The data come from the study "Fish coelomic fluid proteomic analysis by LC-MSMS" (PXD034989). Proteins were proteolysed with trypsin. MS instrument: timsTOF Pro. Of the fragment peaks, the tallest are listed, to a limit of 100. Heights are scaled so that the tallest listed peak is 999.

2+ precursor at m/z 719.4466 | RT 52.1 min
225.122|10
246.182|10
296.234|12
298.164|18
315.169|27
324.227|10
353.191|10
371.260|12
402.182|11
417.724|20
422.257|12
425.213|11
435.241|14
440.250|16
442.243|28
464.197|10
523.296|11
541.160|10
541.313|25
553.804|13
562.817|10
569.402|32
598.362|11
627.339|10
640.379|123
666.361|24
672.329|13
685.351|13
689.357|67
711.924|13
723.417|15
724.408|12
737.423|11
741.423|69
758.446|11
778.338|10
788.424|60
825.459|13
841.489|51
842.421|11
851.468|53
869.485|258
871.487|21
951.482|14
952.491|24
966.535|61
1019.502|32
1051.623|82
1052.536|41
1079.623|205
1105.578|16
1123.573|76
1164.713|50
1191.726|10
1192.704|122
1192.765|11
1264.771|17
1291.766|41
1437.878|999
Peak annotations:
246.18: y2
324.23: PLI internal
425.21: b4-NH3
435.24: b8++
440.25: TQPL internal
442.24: b4
523.30: b5-H2O
541.31: b5
569.40: y5
640.38: b6
723.42: b7-H2O
724.41: b7-NH3
741.42: b7
841.49: a8
851.47: b8-H2O
869.49: b8
966.54: b9
1051.62: a10
1079.62: b10
1164.71: a11
1192.70: b11
1291.77: b12
1437.88: p
Possible sequences:
1. GRIDVVTQPLIVK	secure, 99%
Modifications: none | Elemental formula: C65H116N18O18 | Precursor mass error: +5.0 ppm | Explained intensity: 77% | Backbone bonds with an ion: 9 of 12 | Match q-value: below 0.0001 | Observed mass: 1436.879 Da | Order taken from the database: G1-D4
Apparently also in the isolation window: NTVATYVGELQSR (2+), giving b3 315.17, y6 689.36, y7 788.42, y9 1052.54, y10 1123.57